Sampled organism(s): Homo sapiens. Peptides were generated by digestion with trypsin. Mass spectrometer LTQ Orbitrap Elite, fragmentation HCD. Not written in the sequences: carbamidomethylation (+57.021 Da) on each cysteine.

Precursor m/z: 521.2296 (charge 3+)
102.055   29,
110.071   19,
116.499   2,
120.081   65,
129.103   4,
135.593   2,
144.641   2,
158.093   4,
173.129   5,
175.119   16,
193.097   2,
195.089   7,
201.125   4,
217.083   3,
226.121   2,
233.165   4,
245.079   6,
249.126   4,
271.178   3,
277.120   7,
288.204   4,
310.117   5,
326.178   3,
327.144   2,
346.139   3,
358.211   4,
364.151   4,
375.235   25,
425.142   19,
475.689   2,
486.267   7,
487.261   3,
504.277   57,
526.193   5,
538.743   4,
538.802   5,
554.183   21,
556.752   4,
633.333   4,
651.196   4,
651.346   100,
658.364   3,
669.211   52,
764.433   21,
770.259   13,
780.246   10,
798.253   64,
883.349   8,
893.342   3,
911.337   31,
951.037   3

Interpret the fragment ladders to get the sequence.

Given a precursor m/z of 521.2296 and a charge of 3+, the neutral mass equals 1560.667 Da.

y series, read from the C-terminus, starting from water plus a proton (19.018):
y1 175.119: +156.101 = R
y2 288.204: +113.085 = L/I
y3 375.235: +87.031 = S
y4 504.277: +129.042 = E
y5 651.346: +147.069 = F
y6 764.433: +113.087 = L/I
Between the last y ion and the whole peptide (MH+): 797.24 = a gap (residues unknown)

b ions, from the N-terminus, starting at a proton (1.007):
b2 195.089: +194.082 = a gap (could be G + H, in either order)
b3 310.117: +115.028 = D
b4 425.142: +115.025 = D
b5 554.183: +129.041 = E
b6 669.211: +115.028 = D
b7 798.253: +129.042 = E
b8 911.337: +113.084 = L/I

What the steps support is <gap 194.082>DDEDELFESLR; they leave the rest open. Mass does not tell L from I, so L stands for either.

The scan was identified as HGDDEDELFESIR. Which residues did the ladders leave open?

194.082 = HG (calculated 194.080)
Calculated mass 1560.669 Da; observed 1560.667 Da.

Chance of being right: 99%
Fragment assignments: y5+ = 651.346 | imm(F) = 120.081 | b7+ = 798.253 | y4+ = 504.277 | b6+ = 669.211 | b8+ = 911.337 | imm(E) = 102.055 | y3+ = 375.235 | b5+ = 554.183 | y6+ = 764.433 | imm(H) = 110.071 | b4+ = 425.142 | y1+ = 175.119 | a7+ = 770.259 | b7-H2O+ = 780.246 | a8+ = 883.349 | y4-H2O+ = 486.267 | b2+ = 195.089 | int FE = 277.120 | int DE = 245.079 | b3+ = 310.117 | a5+ = 526.193 | int SI-CO = 173.129 | b6-H2O+ = 651.196 | y5-H2O+ = 633.333 | int FES = 364.151 | int FE-CO = 249.126 | int SI = 201.125 | y3-NH3+ = 358.211 | y1-NH3+ = 158.093 | y2+ = 288.204 | y2-NH3+ = 271.178 | int FES-H2O = 346.139 | int ES = 217.083 | y5++ = 326.178